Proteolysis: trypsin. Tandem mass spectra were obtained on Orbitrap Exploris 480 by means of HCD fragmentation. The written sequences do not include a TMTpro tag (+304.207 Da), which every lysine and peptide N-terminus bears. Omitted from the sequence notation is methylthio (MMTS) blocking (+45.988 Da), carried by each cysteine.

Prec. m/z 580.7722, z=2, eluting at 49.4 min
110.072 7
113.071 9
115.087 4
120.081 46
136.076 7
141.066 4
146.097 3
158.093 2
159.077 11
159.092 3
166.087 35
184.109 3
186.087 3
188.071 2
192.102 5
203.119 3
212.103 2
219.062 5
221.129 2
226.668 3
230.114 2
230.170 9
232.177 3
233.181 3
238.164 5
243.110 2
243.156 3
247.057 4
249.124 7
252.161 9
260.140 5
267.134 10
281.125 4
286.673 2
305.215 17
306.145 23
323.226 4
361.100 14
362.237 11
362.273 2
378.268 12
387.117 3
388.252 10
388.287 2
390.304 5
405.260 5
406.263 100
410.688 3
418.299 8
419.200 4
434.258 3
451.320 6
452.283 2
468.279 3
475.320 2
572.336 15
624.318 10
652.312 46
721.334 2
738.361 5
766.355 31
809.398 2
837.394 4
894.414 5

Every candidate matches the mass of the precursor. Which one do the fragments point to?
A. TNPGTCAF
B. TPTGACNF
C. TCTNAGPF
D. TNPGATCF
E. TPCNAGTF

E fits best. Per candidate, the matched b and y ions number 2 for A, 2 for B, 2 for C, 2 for D and 7 for E.

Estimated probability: 99%
Matched peaks:
120.081,Imm-F
141.066,int GT-H2O
158.093,int NA-CO
159.077,int GT
166.087,y1
186.087,int NA
212.103,int AGT-H2O
219.062,int PC-CO
230.114,int AGT
243.110,int NAG
247.057,int PC
249.124,y2-H2O
267.134,y2
305.215,whole tag
306.145,y3-H2O
361.100,int PCN
378.268,a1
406.263,b1
475.320,a2
624.318,a3
652.312,b3
738.361,a4
766.355,b4
809.398,a5
837.394,b5
894.414,b6